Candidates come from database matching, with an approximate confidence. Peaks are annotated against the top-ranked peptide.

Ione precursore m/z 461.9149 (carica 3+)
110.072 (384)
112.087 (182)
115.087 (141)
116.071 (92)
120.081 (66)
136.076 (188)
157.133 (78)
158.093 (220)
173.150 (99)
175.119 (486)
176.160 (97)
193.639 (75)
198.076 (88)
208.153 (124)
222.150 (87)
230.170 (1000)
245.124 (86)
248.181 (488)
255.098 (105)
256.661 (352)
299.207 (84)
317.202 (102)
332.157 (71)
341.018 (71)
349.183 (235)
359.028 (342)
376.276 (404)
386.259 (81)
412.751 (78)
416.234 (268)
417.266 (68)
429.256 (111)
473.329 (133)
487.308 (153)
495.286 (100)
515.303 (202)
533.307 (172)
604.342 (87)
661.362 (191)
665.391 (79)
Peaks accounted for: 175.119 (y1) | 349.183 (y3) | 533.307 (y5) | 604.342 (y6) | 661.362 (y7) | 193.639 (b1²⁺) | 222.150 (b2²⁺) | 158.093 (y1-NH3) | 245.124 (y2-NH3) | 332.157 (y3-NH3) | 256.661 (b3-H3PO4²⁺) | 412.751 (b7-H3PO4²⁺) | 429.256 (prec-H3PO4³⁺) | 112.087 (R-NH3 immonium) | 230.170 (whole tag)
Assignment: [TMT6plex]-RGS[Phospho]IGAALSSR
Confidence: confident, 99%
Competing matches: -
Mods: a TMT 6/10/11-plex tag on the N-terminus and phosphorylation on S3 | Theoretical neutral mass: 1382.7234 Da | Intensity explained: 46% | Protein match: Zinc finger protein 839 (ZNF839, A8K0R7) | Observed mass: 1382.723 Da

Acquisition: The analysed material came from Homo sapiens. Sample conditions: strain: MCF-7; material: cells; mixed conditions: estrogen; estrogen plus rapamycin. Spectrometer: Q Exactive.